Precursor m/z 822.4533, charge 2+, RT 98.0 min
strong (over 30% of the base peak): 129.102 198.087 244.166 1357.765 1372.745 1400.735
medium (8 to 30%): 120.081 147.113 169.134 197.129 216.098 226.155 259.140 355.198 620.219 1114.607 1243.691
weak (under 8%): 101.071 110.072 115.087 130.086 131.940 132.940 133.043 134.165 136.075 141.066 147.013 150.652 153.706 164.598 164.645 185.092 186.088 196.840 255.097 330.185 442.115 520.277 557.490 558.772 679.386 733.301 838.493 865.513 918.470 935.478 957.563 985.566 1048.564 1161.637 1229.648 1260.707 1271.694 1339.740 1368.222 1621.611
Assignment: ASGAPVLLRQMFEPK (confident, 99%)
Elemental formula: C74H122N20O20S
Explained intensity: 75%
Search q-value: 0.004
Observed mass: 1642.892 Da
Peptide ends: one end was not made by the enzyme
Residues the ladder does not order: A1-G3, R9-M11
Interpreted peaks:
101.07,imm. Q
120.08,imm. F
129.10,y1-H2O
130.09,y1-NH3
141.07,b2-H2O
147.11,y1
169.13,int PV-CO
197.13,int PV
198.09,b3-H2O
216.10,b3
226.16,y2-H2O
244.17,y2
355.20,y3-H2O
520.28,y4
679.39,y11(2+)
935.48,y7
1048.56,y8
1161.64,y9
1243.69,y10-NH3
1260.71,y10
1271.69,b12
1357.77,y11
1372.75,a13
1400.74,b13

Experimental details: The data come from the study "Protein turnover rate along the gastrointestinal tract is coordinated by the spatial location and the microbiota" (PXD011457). The sample was prepared from Mus musculus. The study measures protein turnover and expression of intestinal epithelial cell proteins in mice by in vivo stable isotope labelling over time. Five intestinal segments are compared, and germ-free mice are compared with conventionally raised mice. Sample details: fraction: SAX fraction pH 11. Digestion protease: trypsin. The method of fragmentation was HCD.